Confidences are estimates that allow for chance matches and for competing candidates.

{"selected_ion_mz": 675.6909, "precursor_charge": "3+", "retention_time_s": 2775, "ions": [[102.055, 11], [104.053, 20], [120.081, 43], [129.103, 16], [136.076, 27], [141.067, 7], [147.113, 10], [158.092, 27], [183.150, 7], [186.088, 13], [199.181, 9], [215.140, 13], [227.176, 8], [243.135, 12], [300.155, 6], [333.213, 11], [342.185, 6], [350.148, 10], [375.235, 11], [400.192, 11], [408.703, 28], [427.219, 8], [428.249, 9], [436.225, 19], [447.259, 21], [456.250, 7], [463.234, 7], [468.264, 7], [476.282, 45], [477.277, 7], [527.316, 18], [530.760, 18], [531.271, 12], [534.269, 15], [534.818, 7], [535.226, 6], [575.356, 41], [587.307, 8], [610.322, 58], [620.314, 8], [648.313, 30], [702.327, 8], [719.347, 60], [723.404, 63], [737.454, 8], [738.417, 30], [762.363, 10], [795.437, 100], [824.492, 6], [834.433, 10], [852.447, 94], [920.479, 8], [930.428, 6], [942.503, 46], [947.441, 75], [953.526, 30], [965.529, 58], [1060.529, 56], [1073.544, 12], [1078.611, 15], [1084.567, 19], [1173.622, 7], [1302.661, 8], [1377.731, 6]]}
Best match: NAPDHIAPMLLEIYNSVK, near certain
PTMs: none | Chemical formula: C91H145N23O27S | Matched intensity: 63% | Backbone bonds with an ion: 13 of 17 | From protein: DNA 3'-5' helicase (Celly_1245, F0RGP4) | Residues: 296-313 | Neutral mass: 2024.051 Da | Order not shown by the fragments: N1-A2, P3-H5, S16-V17
Assigned peaks:
| m/z | ion |
|---|---|
| 147.113 | y1 |
| 333.213 | y3 |
| 447.259 | y4 |
| 610.322 | y5 |
| 723.404 | y6 |
| 852.447 | y7 |
| 965.529 | y8 |
| 1078.611 | y9 |
| 1377.731 | y12 |
| 920.479 | y16^2 |
| 186.088 | b2 |
| 535.226 | b5 |
| 648.313 | b6 |
| 719.347 | b7 |
| 408.703 | b8^2 |
| 947.441 | b9 |
| 1060.529 | b10 |
| 530.760 | b10^2 |
| 1173.622 | b11 |
| 587.307 | b11^2 |
| 1302.661 | b12 |
| 129.103 | y1-18 |
| 834.433 | y7-18 |
| 702.327 | b7-17 |
| 400.192 | b8-17^2 |
| 930.428 | b9-17 |
| 158.092 | a2 |
| 620.314 | a6 |
| 199.181 | int. LL-28 |
| 215.140 | int. LE-28 |
| 227.176 | int. LL |
| 243.135 | int. LE |
| 342.185 | int. PML |
| 350.148 | int. PDH |
| 463.234 | int. PDHI |
| 534.269 | int. PDHIA |
| 102.055 | Imm-E |
| 104.053 | Imm-M |
| 136.076 | Imm-Y |

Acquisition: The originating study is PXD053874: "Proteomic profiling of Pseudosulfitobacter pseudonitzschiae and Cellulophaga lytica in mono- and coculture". Species listed for the study: Cellulophaga lytica and Pseudosulfitobacter pseudonitzschiae. Experimental condition: material: cells from agar colonies; medium: RMAR agar (1.2% agar). The peptides come from proteins digested with trypsin. MS instrument: Orbitrap Exploris 480 | fragmentation: HCD.